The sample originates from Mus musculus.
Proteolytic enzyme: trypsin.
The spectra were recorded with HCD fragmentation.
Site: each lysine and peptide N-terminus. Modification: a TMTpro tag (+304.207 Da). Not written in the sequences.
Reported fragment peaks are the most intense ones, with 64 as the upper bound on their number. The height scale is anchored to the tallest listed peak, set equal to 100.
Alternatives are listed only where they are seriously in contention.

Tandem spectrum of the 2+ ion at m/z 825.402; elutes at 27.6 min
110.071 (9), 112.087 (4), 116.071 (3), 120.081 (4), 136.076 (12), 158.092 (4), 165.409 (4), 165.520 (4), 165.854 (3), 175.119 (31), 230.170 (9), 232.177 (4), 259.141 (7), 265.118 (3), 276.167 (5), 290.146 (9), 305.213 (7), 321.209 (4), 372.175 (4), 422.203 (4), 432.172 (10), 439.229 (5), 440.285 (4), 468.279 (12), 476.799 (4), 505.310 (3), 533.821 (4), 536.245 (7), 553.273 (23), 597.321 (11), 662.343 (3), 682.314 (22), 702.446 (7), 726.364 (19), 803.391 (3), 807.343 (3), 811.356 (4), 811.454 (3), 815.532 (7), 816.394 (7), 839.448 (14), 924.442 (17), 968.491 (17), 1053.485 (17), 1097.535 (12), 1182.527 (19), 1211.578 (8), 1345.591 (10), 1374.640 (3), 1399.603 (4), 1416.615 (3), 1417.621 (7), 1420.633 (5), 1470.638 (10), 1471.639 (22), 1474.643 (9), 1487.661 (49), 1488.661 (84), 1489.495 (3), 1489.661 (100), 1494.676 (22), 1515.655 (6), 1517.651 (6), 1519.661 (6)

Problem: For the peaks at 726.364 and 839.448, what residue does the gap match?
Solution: Difference 113.084, in line with leucine or isoleucine (L/I) (residue mass 113.084).

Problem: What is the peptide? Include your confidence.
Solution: YEELEENYTR (firm, 99%)

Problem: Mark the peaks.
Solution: {"y1": 175.12, "y2": 276.17, "y3": 439.23, "y4": 553.27, "y5": 682.31, "y6": 811.36, "y7": 924.44, "y8": 1053.49, "y9": 1182.53, "b1": 468.28, "b2": 597.32, "b3": 726.36, "b4": 839.45, "b5": 968.49, "b6": 1097.54, "b7": 1211.58, "b8": 1374.64, "y1-NH3": 158.09, "y2-NH3": 259.14, "y3-NH3": 422.20, "y4-NH3": 536.25, "a1": 440.29, "a4": 811.45, "parent-H2O++": 816.39, "int EEL": 372.18, "imm(R-NH3)": 112.09, "imm(Y)": 136.08, "cleaved tag": 305.21}